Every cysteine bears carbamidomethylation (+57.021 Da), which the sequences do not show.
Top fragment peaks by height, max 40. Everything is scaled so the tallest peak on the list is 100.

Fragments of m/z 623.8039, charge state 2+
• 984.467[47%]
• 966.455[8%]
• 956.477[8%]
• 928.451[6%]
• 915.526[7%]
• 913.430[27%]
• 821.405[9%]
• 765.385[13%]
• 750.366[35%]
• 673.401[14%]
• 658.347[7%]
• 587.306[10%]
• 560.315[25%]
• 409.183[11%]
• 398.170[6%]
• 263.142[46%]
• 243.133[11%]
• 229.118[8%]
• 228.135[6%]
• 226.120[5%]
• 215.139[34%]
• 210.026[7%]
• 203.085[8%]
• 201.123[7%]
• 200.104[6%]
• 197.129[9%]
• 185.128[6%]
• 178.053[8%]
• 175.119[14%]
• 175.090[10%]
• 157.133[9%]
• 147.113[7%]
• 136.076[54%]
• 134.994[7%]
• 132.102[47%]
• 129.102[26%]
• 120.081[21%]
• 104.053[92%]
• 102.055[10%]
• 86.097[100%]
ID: KSELEYYAML, probability 99%
Elemental formula: C57H87N11O18S
Monoisotopic mass: 1245.5951 Da
Matched intensity: 70%
Cleavage: one end was not made by the enzyme
Order not shown by the fragments: K1-E5
Ions assigned: y1 = 132.10; y2 = 263.14; b5 = 587.31; b6 = 750.37; b7 = 913.43; b8 = 984.47; b8-H2O = 966.46; a8 = 956.48; int AM-CO = 175.09; int AM = 203.09; int EL-CO = 215.14; int EL = 243.13; int YYA = 398.17; immonium L/I = 86.10; immonium E = 102.06; immonium M = 104.05; immonium Y = 136.08

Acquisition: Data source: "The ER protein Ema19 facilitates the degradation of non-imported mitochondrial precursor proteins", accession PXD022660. Species in the dataset: Chlamydomonas reinhardtii and Saccharomyces cerevisiae. The sample: material: cell lysate; medium: full medium with 2% glucose; extract: GFP-Trap co-immunoprecipitation, on-bead tryptic digest. The protease used was trypsin. The spectra were recorded on Q Exactive HF. Fragments with a clear isotope pattern were recalculated as singly charged ions.